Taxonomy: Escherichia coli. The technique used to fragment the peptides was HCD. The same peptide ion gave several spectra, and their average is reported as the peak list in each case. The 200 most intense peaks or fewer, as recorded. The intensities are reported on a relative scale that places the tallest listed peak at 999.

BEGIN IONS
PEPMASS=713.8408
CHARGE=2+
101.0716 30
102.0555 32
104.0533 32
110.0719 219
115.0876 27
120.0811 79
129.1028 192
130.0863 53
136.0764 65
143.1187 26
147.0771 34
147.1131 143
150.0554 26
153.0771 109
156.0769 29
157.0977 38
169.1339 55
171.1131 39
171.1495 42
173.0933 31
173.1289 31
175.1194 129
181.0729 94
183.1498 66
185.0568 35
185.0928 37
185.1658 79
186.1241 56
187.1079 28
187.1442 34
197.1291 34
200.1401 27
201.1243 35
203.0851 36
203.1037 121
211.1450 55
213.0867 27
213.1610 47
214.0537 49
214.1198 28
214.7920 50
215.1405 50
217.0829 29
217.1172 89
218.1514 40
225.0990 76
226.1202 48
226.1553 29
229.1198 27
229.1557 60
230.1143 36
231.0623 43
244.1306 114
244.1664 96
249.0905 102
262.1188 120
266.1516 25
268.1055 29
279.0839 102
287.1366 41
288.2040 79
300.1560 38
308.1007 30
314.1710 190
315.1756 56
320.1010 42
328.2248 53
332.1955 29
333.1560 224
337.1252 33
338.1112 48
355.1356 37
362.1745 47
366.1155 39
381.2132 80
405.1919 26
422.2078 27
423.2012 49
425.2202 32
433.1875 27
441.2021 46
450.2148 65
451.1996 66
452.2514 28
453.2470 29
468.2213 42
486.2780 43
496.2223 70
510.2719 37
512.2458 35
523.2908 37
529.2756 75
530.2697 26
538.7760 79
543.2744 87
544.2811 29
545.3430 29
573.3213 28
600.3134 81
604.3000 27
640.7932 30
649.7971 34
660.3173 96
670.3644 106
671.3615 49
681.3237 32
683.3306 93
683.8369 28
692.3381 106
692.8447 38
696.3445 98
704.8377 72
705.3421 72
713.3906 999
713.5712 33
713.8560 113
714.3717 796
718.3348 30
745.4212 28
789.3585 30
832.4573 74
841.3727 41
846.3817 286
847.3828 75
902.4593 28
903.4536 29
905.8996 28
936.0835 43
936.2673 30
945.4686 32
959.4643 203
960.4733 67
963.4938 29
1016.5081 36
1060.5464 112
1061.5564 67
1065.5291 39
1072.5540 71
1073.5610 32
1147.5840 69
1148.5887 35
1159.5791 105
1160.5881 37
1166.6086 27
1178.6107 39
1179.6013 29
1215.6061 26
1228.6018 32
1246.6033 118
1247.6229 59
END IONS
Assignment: (carb)-HSSLLGEMPQER (confidence 0.99)
Modifications: carbamylation on the N-terminus
Monoisotopic mass: 1425.6671 Da
Bond coverage: 9 of 11
Protein: Carbonic anhydrase 2 (can, P61517)
Protein positions: 130-141
Taxon: Escherichia coli
Peaks accounted for: 846.3817 [y7] | 110.0719 [immonium H] | 959.4643 [y8] | 175.1194 [y1] | 1246.6033 [y11] | 153.0771 [a1] | 1159.5791 [y10] | 660.3173 [y5] | 181.0729 [b1] | 847.3828 [y7 13C] | 529.2756 [y4] | 704.8377 [parent-H2O^2+] | 705.3421 [parent-H2O^2+ 13C] | 1072.5540 [y9] | 960.4733 [y8 13C] | 450.2148 [b4-H2O] | 1247.6229 [y11 13C] | 468.2213 [b4] | 287.1366 [y2-NH3] | 300.1560 [internal LGE] | 355.1356 [b3] | 1160.5881 [y10 13C] | 512.2458 [y4-NH3] | 337.1252 [b3-H2O] | 1073.5610 [y9 13C] | 104.0533 [immonium M] | 102.0555 [immonium E] | 1228.6018 [y11-H2O] | 101.0716 [immonium Q] | 789.3585 [y6] | 268.1055 [b2] | 530.2697 [y4 13C]